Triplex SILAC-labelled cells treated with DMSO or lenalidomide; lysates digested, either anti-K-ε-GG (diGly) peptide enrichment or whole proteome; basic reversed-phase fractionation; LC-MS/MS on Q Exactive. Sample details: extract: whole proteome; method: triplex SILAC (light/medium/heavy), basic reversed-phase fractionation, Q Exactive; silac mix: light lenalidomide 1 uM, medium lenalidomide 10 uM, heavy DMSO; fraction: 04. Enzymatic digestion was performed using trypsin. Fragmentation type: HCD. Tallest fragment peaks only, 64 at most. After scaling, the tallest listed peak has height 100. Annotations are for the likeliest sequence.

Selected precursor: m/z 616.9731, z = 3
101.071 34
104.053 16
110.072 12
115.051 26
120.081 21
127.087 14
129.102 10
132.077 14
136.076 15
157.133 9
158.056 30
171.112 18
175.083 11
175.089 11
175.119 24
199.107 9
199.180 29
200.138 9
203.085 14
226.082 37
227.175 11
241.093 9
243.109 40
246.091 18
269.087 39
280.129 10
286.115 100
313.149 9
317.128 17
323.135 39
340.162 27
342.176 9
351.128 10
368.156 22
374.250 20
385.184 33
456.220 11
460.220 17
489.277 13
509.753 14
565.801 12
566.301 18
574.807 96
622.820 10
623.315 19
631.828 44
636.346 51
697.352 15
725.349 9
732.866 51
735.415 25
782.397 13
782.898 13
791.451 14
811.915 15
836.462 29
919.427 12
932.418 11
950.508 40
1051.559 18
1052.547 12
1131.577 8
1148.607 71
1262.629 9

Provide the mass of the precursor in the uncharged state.
First m/z − 1.00728, then × 3: 1847.897 Da.

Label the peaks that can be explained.
m/z 175.119: y(1)
m/z 374.250: y(3)
m/z 489.277: y(4)
m/z 636.346: y(5)
m/z 735.415: y(6)
m/z 836.462: y(7)
m/z 950.508: y(8)
m/z 1051.559: y(9)
m/z 1148.607: y(10)
m/z 574.807: y(10)^2
m/z 631.828: y(11)^2
m/z 697.352: y(12)^2
m/z 732.866: y(13)^2
m/z 782.397: y(14)^2
m/z 158.056: b(1)
m/z 286.115: b(2)
m/z 385.184: b(3)
m/z 456.220: b(4)
m/z 1131.577: y(10)-NH3
m/z 565.801: y(10)-H2O^2
m/z 622.820: y(11)-H2O^2
m/z 623.315: y(11)-NH3^2
m/z 269.087: b(2)-NH3
m/z 368.156: b(3)-NH3
m/z 171.112: VA internal
m/z 175.089: AM-CO internal
m/z 199.107: PT internal
m/z 200.138: AK internal
m/z 203.085: AM internal
m/z 246.091: MN internal
m/z 313.149: NPT internal
m/z 317.128: AMN internal
m/z 101.071: Imm-Q
m/z 104.053: Imm-M
m/z 120.081: Imm-F
m/z 782.898: y(14)^2 13C

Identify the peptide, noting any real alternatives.
(carb)-NQVAMNPTNTVFDAKR (confidence 99%)

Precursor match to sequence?
m/z (calc) = 616.9722; error = +1.4 ppm.

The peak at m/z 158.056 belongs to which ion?
The ion observed at m/z 158.056 is b(1). It represents the first residue (N), charge 1+.